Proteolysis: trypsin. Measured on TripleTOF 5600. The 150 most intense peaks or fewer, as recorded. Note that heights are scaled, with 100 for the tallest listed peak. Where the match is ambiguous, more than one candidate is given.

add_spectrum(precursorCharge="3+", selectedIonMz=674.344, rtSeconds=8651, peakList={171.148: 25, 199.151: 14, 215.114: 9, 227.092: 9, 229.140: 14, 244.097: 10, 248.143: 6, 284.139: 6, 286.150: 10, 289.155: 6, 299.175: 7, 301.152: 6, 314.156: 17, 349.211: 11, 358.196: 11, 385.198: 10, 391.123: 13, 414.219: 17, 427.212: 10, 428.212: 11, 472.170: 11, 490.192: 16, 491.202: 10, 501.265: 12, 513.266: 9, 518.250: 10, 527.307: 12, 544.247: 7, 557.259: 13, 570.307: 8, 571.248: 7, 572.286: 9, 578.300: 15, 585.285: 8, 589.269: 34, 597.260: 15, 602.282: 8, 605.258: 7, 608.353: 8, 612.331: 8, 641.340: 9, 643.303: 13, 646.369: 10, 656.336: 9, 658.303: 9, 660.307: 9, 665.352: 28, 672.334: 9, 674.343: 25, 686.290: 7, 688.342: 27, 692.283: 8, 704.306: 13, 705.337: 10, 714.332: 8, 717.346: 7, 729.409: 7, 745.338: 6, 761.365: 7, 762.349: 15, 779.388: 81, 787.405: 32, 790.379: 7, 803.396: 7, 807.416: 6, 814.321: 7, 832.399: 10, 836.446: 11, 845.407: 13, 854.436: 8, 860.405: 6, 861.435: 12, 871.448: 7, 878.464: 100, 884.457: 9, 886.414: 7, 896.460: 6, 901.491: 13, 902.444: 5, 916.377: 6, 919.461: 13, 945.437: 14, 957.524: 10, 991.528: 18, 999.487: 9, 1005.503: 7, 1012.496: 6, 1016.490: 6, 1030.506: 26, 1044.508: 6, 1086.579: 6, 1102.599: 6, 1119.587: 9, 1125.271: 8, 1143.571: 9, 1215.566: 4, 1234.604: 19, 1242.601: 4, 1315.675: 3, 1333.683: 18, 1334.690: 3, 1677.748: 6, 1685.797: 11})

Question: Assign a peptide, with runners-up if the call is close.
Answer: VVSGMDVVDQIVNSQTTTK
Certainty: secure

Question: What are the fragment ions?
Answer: 171.148 (a2+), 301.152 (int. VNS), 349.211 (y3+), 571.248 (b6-H2O+), 589.269 (b6+), 665.352 (y6+), 688.342 (b7+), 761.365 (y7-H2O+), 762.349 (y7-NH3+), 779.388 (y7+), 787.405 (b8+), 861.435 (y8-NH3+), 878.464 (y8+), 902.444 (b9+), 991.528 (y9+), 1012.496 (b10-H2O+), 1030.506 (b10+), 1102.599 (y10-NH3+), 1119.587 (y10+), 1143.571 (b11+), 1234.604 (y11+), 1315.675 (y12-H2O+), 1333.683 (y12+), 1334.690 (y12+ M+1)

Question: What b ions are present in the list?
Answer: b6, b7, b8, b9, b10 and b11.

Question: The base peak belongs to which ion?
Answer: m/z 878.464 represents y8+, namely the last 8 residues (VNSQTTTK), charge 1+.

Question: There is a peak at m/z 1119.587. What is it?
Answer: The ion observed at m/z 1119.587 is y10+. It represents the last 10 residues (QIVNSQTTTK), charge 1+.